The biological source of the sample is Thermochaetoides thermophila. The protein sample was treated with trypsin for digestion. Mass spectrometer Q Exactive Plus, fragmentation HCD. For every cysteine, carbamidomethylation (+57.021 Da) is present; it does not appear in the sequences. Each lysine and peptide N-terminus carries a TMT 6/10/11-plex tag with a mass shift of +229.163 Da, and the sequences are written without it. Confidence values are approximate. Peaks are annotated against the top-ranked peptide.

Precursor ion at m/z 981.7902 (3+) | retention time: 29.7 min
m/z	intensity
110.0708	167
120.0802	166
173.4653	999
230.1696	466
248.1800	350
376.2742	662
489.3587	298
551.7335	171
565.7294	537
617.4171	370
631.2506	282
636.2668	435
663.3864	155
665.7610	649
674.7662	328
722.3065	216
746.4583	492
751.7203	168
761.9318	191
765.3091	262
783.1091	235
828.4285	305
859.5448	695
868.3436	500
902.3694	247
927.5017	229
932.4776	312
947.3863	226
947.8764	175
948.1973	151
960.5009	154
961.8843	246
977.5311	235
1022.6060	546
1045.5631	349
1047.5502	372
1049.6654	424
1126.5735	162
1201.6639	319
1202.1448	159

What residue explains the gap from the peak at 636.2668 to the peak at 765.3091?
The step is 129.0423; glutamate (E) has residue mass 129.0426 and matches it.

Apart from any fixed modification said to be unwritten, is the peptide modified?
No, there is none to report.

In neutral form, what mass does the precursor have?
First m/z − 1.00728, then × 3: 2942.349 Da.

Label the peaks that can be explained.
y1 +K (376.2742), y2 +L (489.3587), y3 +Q (617.4171), y4 +E (746.4583), y5 +L (859.5448), y6 +Y (1022.6060), b3 +CMD (636.2668), b4 +E (765.3091), b5 +H (902.3694), b8^2 +GGN (565.7294), b9^2 +M (631.2506), b10^2 +S (674.7662), b13^2 +ICN (868.3436), b10-H2O^2 (665.7610), b11-H2O^2 (722.3065), H immonium (110.0708), intact tag (230.1696)

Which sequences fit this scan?
CMDEHGGNMSICNWYLEQLK
Certainty: near certain

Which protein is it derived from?
CHCH domain-containing protein (CTHT_0013090, G0S1C3, Chaetomium thermophilum), residues 134 to 153.